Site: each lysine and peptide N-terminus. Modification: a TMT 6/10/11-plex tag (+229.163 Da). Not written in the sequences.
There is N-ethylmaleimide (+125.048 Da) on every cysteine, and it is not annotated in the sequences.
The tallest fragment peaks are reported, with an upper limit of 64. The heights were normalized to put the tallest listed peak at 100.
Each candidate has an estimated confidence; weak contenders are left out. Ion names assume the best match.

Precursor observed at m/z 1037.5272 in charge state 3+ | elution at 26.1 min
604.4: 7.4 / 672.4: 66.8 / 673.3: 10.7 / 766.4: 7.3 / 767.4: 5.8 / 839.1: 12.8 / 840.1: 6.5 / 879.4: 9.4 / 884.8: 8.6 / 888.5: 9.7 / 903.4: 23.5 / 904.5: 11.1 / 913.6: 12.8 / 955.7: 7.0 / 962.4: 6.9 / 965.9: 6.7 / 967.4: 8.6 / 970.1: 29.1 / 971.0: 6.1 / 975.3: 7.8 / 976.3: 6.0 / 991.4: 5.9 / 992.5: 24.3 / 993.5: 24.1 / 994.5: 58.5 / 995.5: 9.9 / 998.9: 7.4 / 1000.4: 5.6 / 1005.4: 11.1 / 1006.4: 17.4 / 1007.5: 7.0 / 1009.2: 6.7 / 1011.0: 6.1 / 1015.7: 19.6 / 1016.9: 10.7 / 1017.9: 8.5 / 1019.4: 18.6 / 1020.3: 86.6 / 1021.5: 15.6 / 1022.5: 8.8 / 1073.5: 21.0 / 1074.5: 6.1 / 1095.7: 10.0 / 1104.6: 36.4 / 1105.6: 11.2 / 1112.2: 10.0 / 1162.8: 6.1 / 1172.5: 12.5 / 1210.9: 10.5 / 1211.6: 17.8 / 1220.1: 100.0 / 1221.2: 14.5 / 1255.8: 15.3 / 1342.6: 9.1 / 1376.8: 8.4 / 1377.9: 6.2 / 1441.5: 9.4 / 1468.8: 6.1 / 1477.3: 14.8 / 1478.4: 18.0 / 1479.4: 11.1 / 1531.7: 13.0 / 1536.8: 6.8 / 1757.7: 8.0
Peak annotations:
1220.1  b21^2
672.4  y6
1104.6  y21^2
970.1  b16^2
903.4  b6
1073.5  y10
1019.4  b17^2
1255.8  b22^2
913.6  b15^2
1172.5  y11
904.5  b6 13C
673.3  y6 13C
1095.7  y21-18^2
1112.2  b19^2
888.5  y8
1342.6  y13
884.8  b14^2 or y25^3
1376.8  y26^2
1468.8  b26^2
1074.5  y10 13C
ID: ETAEQDRPSPNNTVGLVGQTDAPEVTR
Probability correct: 99%
Could also be: nothing close
Modifications: only the fixed ones | Formula: C126[13C]4H213N38[15N]O49 | Calculated monoisotopic mass: 3109.5479 Da | Mass error: +3.8 ppm | Bonds covered: 10 of 26 | Source protein: Integrator complex subunit 2 (Ints2, Q80UK8) | Location: 891-917 | Organism: Mus musculus | Residues the ladder does not order: T2-D6, R7-V14, G18-Q19, T20-D21, P23-T26

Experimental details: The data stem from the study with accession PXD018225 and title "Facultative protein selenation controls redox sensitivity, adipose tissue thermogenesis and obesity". Sample from Mus musculus. Proteolysis was carried out with trypsin. Mass spectrometer LTQ Orbitrap Velos, fragmentation CID. Fragment tolerance: 0.5 m/z.